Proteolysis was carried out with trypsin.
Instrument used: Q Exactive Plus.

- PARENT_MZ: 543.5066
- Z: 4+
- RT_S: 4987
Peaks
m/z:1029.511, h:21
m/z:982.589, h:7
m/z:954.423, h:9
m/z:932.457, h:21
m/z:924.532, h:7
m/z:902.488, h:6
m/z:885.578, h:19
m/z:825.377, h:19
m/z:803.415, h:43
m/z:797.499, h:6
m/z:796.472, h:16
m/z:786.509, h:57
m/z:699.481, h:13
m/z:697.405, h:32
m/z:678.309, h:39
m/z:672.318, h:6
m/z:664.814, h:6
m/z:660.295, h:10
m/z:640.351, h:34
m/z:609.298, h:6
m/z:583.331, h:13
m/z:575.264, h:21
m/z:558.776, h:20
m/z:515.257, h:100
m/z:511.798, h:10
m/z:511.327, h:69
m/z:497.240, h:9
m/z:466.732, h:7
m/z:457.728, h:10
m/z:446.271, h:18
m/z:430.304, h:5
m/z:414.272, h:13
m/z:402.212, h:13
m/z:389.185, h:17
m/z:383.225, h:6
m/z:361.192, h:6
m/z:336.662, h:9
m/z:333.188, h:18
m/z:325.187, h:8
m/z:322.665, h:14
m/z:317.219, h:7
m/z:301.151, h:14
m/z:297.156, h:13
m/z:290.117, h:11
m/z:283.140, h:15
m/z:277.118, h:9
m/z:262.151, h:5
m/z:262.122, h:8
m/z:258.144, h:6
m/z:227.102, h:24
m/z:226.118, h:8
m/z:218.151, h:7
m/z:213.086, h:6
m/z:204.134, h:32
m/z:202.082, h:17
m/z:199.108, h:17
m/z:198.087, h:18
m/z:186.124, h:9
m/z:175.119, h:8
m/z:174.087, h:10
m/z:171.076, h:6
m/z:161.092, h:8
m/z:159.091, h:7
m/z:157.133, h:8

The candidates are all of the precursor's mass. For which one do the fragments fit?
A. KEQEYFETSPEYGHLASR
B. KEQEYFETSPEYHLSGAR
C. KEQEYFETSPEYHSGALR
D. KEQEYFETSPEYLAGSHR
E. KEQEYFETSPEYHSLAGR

Option A, KEQEYFETSPEYGHLASR. Matched b and y ions per candidate: 18 for A, 14 for B, 14 for C, 14 for D and 14 for E.

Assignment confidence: high, 99%
Ion assignments: 175.119: y1, 199.108: int(PE-CO), 227.102: int(PE), 258.144: b2, 262.151: y2, 277.118: int(FE), 333.188: y3, 402.212: y7^2+, 446.271: y4, 457.728: y8-H2O^2+, 466.732: y8^2+, 497.240: b4-H2O, 515.257: y9^2+, 558.776: y10^2+, 583.331: y5, 609.298: y11^2+, 640.351: y6, 660.295: b5-H2O, 664.814: y12-H2O^2+, 678.309: b5, 803.415: y7, 825.377: b6, 932.457: y8, 954.423: b7, 1029.511: y9